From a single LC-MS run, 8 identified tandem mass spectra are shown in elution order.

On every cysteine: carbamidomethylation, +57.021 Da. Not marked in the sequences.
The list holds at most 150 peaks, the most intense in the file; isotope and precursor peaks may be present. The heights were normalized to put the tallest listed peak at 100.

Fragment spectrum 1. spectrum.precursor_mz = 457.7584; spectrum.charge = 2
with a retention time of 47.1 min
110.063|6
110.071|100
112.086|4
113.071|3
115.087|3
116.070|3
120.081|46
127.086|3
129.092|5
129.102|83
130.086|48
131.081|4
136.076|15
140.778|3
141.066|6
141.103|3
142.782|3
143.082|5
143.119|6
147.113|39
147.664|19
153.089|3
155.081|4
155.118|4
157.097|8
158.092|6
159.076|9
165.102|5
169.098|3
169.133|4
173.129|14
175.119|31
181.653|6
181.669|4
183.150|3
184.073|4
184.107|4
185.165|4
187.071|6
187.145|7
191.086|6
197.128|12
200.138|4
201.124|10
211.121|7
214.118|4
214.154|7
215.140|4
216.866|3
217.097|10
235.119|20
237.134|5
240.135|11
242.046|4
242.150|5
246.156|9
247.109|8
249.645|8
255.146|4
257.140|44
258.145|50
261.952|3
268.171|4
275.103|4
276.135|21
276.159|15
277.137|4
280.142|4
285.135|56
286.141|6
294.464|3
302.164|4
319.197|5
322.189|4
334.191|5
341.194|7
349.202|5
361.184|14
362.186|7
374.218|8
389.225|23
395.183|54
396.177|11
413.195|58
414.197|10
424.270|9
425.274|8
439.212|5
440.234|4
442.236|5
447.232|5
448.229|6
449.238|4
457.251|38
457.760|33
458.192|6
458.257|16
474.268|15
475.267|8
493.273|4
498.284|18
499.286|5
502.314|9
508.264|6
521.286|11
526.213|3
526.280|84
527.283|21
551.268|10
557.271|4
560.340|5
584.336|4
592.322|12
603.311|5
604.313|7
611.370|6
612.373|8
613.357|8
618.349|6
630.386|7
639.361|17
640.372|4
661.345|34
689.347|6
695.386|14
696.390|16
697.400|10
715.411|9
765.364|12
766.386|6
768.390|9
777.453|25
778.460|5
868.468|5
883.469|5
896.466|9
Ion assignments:
147.113 → y1
276.159 → y2
630.386 → y5
777.453 → y6
389.225 → y6 2+
285.135 → b2
413.195 → b3
526.280 → b4
639.361 → b5
129.102 → y1-H2O
130.086 → y1-NH3
258.145 → y2-H2O
612.373 → y5-H2O
613.357 → y5-NH3
395.183 → b3-H2O
508.264 → b4-H2O
257.140 → a2
498.284 → a4
611.370 → a5
457.760 → precursor 2+
214.154 → internal QI-CO
242.150 → internal QI
276.135 → internal FQ
110.071 → imm H
120.081 → imm F
277.137 → internal FQ 13C
286.141 → b2 13C
414.197 → b3 13C
458.257 → precursor 2+ 13C
499.286 → a4 13C
527.283 → b4 13C
778.460 → y6 13C
Call: HFQIIEK
Est. probability: 99%
Competing matches: -
Probably co-isolated: ARPVVGDAELGER [z=3] - y1 175.119, y3 361.184, b4 424.270, y4 474.268, y5 603.311, b7 695.386

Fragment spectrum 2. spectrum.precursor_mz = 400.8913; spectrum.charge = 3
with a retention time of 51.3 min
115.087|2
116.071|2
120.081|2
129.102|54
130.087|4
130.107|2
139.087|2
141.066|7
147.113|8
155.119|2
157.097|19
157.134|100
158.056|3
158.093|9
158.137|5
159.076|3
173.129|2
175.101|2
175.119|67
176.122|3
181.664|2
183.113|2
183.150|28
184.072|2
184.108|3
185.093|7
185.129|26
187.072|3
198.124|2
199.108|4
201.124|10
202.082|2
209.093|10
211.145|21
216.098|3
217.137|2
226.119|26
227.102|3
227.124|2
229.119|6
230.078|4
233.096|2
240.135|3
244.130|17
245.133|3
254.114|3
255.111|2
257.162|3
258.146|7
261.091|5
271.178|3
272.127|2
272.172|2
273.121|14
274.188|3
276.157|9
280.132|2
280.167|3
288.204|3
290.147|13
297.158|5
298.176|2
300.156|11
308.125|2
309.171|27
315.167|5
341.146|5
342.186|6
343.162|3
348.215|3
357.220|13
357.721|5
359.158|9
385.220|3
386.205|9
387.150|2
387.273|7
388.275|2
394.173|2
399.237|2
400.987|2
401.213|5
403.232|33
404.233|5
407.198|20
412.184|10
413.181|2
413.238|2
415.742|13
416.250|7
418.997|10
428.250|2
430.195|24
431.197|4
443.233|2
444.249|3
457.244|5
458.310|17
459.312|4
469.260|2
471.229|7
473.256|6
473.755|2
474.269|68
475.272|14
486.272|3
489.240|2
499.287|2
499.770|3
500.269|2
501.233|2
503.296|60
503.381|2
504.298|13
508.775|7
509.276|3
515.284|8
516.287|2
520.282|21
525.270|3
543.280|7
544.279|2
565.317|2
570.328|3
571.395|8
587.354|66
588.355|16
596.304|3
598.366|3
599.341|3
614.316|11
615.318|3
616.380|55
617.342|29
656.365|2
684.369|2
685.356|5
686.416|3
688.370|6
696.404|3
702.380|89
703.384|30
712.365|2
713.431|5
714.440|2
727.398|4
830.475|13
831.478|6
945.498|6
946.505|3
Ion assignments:
175.119 → y1
290.147 → y2
403.232 → y3
474.269 → y4
587.354 → y5
702.380 → y6
830.475 → y7
415.742 → y7 2+
945.498 → y8
473.256 → y8 2+
508.775 → y9 2+
565.317 → y10 2+
185.129 → b2
499.287 → b5
614.316 → b6
727.398 → b7
158.093 → y1-NH3
273.121 → y2-NH3
385.220 → y3-H2O
386.205 → y3-NH3
457.244 → y4-NH3
570.328 → y5-NH3
684.369 → y6-H2O
685.356 → y6-NH3
499.770 → y9-H2O 2+
596.304 → b6-H2O
157.134 → a2
159.076 → internal AD-CO
187.072 → internal AD
201.124 → internal DI-CO
229.119 → internal DI
244.130 → internal DK
300.156 → internal LAD
315.167 → internal ADK
359.158 → internal DKD
413.238 → internal DIAL
428.250 → internal LADK
430.195 → internal ADKD
158.137 → a2 13C
176.122 → y1 13C
245.133 → internal DK 13C
404.233 → y3 13C
431.197 → internal ADKD 13C
473.755 → y8 2+ 13C
475.272 → y4 13C
500.269 → y9-H2O 2+ 13C
509.276 → y9 2+ 13C
588.355 → y5 13C
615.318 → b6 13C
703.384 → y6 13C
831.478 → y7 13C
946.505 → y8 13C
Call: ALADKDIALDR
Est. probability: 99%
Competing matches: -

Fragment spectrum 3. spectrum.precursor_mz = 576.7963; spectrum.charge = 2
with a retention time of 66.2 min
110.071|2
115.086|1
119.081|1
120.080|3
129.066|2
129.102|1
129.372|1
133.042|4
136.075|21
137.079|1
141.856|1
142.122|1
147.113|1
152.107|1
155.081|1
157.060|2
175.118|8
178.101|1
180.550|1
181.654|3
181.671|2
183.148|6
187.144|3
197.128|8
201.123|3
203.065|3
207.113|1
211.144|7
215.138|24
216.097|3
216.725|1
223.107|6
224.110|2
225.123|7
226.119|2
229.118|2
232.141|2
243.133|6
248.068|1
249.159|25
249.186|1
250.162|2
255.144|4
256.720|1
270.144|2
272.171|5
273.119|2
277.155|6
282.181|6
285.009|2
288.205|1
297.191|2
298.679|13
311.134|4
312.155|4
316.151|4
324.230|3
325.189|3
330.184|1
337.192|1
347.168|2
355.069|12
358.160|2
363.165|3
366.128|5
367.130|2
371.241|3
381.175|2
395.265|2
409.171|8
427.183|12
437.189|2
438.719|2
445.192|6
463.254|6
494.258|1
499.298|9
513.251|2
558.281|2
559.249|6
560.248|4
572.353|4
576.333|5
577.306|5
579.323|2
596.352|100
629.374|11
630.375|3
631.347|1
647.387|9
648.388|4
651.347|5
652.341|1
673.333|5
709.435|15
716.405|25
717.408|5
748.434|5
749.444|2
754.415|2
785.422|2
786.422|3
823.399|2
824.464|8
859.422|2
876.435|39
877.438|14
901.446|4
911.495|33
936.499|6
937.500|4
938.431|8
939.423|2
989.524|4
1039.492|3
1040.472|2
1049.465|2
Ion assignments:
175.118 → y1
288.205 → y2
572.353 → y5
629.374 → y6
716.405 → y7
876.435 → y8
438.719 → y8 2+
989.524 → y9
277.155 → b2
437.189 → b3
859.422 → y8-NH3
249.159 → a2
133.042 → imm C(cam)
136.075 → imm Y
137.079 → imm Y 13C
250.162 → a2 13C
630.375 → y6 13C
717.408 → y7 13C
877.438 → y8 13C
Call: YLCSGGLNLR
Est. probability: 99%
Competing matches: -
Probably co-isolated: ELSDLPGAVPR [z=2] - b2 243.133, y2 272.171, y3 371.241, b4 445.192, y5 499.298, b5 558.281, y6 596.352, y7 709.435, y8 824.464, y9 911.495

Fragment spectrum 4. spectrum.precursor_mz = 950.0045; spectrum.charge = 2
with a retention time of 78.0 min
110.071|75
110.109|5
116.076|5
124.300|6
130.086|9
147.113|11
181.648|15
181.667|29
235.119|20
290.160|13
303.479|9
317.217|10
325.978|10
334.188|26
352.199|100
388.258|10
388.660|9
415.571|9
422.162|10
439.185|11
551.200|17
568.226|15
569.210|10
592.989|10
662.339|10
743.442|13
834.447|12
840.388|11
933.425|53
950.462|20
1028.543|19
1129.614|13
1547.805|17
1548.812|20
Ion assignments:
147.113 → y1
317.217 → y3
388.258 → y4
743.442 → y7
1129.614 → y11
1547.805 → y15
352.199 → b3
130.086 → y1-NH3
334.188 → b3-H2O
235.119 → internal HP
110.071 → imm H
1548.812 → y15 13C
Call: TLHPASYTGLDLNQAGIK
Est. probability: 90%
Competing matches: -

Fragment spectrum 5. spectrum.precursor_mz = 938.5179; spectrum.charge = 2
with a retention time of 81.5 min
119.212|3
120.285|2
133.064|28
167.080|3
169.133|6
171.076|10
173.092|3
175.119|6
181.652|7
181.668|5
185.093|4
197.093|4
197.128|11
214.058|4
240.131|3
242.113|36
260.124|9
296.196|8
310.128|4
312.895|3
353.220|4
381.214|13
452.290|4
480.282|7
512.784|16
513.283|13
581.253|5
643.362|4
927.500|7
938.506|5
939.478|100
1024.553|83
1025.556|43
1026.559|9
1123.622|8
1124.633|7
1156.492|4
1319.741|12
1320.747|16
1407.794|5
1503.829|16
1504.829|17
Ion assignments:
175.119 → y1
927.500 → y9
1024.553 → y10
512.784 → y10 2+
1123.622 → y11
1319.741 → y13
1503.829 → y15
260.124 → b3
171.076 → b2-H2O
242.113 → b3-H2O
167.080 → internal PS-H2O
169.133 → internal PV-CO
173.092 → internal TA
185.093 → internal PS
197.128 → internal PV
296.196 → internal PVV
381.214 → internal PSPV
480.282 → internal PSPVV
513.283 → y10 2+ 13C
1025.556 → y10 13C
1026.559 → y10 13C2
1124.633 → y11 13C
1320.747 → y13 13C
1504.829 → y15 13C
Call: STALPSPVVPPQANASALR
Est. probability: 90%
Competing matches: -

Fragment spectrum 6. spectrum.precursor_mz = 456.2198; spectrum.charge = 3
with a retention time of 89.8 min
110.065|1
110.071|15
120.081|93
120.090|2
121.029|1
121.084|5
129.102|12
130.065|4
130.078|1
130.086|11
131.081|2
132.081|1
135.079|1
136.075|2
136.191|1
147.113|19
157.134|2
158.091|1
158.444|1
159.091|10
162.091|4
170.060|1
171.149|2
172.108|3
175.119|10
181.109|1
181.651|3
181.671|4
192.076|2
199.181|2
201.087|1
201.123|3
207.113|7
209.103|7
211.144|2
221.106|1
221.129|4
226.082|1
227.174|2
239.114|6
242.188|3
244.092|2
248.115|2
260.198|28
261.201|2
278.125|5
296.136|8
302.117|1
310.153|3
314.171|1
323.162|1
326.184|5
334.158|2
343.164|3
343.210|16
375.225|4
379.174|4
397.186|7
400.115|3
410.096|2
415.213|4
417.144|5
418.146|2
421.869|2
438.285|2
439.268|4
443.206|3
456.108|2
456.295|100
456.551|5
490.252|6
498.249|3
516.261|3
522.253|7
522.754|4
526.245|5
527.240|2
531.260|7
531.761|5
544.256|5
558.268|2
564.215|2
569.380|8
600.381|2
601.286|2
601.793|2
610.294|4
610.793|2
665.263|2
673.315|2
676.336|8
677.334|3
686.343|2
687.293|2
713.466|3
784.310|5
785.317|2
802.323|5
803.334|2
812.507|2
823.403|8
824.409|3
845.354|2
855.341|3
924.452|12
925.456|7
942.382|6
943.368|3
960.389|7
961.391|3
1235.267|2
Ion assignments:
147.113 → y1
260.198 → y2
375.225 → y3
490.252 → y4
676.336 → y5
823.403 → y6
924.452 → y7
531.260 → y8 2+
610.294 → y10 2+
443.206 → b4
544.256 → b5
129.102 → y1-H2O
130.086 → y1-NH3
242.188 → y2-H2O
522.253 → y8-H2O 2+
558.268 → y9-NH3 2+
601.286 → y10-H2O 2+
526.245 → b5-H2O
673.315 → b6-H2O
207.113 → a2
415.213 → a4
516.261 → a5
181.109 → internal AH-CO
209.103 → internal AH
221.106 → internal HT-H2O
239.114 → internal HT
278.125 → internal SAH-H2O
296.136 → internal SAH
302.117 → internal WD
310.153 → internal AHT
334.158 → internal FW
397.186 → internal SAHT
417.144 → internal WDD
564.215 → internal FWDD
110.071 → imm H
120.081 → imm F
159.091 → imm W
121.084 → imm F 13C
261.201 → y2 13C
418.146 → internal WDD 13C
522.754 → y8-H2O 2+ 13C
531.761 → y8 2+ 13C
601.793 → y10-H2O 2+ 13C
610.793 → y10 2+ 13C
677.334 → y5 13C
824.409 → y6 13C
925.456 → y7 13C
Call: FSAHTFWDDIK
Est. probability: 99%
Competing matches: -
Probably co-isolated: EALIESGVLIPAR [z=3] - y1 175.119, b2 201.087, b3 314.171, y3 343.210, y4 456.295, y5 569.380, y8 812.507

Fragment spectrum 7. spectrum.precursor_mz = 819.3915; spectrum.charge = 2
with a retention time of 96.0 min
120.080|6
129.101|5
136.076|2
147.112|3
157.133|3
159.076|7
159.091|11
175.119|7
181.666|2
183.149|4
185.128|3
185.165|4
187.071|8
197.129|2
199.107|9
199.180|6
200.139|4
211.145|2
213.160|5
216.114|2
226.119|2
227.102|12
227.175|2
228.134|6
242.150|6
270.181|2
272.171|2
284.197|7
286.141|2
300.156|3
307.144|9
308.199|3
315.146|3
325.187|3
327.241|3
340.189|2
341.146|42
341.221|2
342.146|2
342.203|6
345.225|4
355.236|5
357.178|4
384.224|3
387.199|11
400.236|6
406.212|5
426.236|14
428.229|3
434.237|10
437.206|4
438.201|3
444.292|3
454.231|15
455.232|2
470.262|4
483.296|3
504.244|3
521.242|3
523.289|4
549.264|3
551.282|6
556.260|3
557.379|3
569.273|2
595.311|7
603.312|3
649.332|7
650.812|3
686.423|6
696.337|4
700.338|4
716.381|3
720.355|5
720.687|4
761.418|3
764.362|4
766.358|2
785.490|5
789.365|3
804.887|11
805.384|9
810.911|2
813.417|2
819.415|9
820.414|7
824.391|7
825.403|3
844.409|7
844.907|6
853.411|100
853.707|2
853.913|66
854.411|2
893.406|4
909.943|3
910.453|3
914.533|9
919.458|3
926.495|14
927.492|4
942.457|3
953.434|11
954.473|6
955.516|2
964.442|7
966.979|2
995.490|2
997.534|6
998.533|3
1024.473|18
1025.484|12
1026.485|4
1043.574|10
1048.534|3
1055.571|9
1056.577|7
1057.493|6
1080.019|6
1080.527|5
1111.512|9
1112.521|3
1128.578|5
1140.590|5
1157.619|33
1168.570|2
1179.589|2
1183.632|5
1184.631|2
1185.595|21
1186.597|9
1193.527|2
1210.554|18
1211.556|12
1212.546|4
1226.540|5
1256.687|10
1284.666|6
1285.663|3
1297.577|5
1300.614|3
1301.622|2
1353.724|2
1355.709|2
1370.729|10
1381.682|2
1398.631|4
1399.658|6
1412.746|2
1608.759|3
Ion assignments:
175.119 → y1
434.237 → y4
549.264 → y5
696.337 → y6
824.391 → y7
953.434 → y8
1024.473 → y9
1210.554 → y10
185.128 → b2
242.150 → b3
428.229 → b4
942.457 → b8
1193.527 → y10-NH3
157.133 → a2
400.236 → a4
120.080 → imm F
159.091 → imm W
1025.484 → y9 13C
1026.485 → y9 13C2
1211.556 → y10 13C
Call: LAGWWAEQFDGTTR
Est. probability: 90%
Competing matches: -
Probably co-isolated: DAIPENLPPLTADFAEDKDVCK [z=3] - y1 147.112, b2 187.071, b3 300.156, y2 307.144, y3 406.212, y4 521.242, y5 649.332, y6 764.362, y7 893.406, y8 964.442, y9 1111.512, y10 1226.540, y11 1297.577, y12 1398.631, y14 1608.759

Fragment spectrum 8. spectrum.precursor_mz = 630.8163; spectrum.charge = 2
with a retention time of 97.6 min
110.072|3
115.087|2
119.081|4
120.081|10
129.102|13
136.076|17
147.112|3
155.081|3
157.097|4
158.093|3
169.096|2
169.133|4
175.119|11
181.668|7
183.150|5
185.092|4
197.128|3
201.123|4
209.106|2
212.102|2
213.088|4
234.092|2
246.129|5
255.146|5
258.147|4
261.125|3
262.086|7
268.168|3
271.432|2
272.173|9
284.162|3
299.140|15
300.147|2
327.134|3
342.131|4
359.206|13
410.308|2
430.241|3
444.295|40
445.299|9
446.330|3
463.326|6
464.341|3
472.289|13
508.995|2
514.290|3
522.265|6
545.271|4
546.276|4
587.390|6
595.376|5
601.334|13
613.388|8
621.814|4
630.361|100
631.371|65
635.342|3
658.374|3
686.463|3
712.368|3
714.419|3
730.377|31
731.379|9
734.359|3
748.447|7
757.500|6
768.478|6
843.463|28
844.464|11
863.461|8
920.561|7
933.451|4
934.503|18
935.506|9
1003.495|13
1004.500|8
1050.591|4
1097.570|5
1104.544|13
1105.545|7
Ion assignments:
175.119 → y1
522.265 → y4
635.342 → y5
748.447 → y6
863.461 → y7
934.503 → y8
1097.570 → y9
327.134 → b2
158.093 → y1-NH3
299.140 → a2
621.814 → precursor-H2O 2+
120.081 → imm F
136.076 → imm Y
935.506 → y8 13C
Call: YYADLIAEFR
Est. probability: 99%
Competing matches: -

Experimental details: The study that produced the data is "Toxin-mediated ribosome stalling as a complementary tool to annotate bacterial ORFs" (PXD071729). Source organism: Mycobacterium tuberculosis H37Rv. Protease used: trypsin. MS/MS acquired on Orbitrap Eclipse.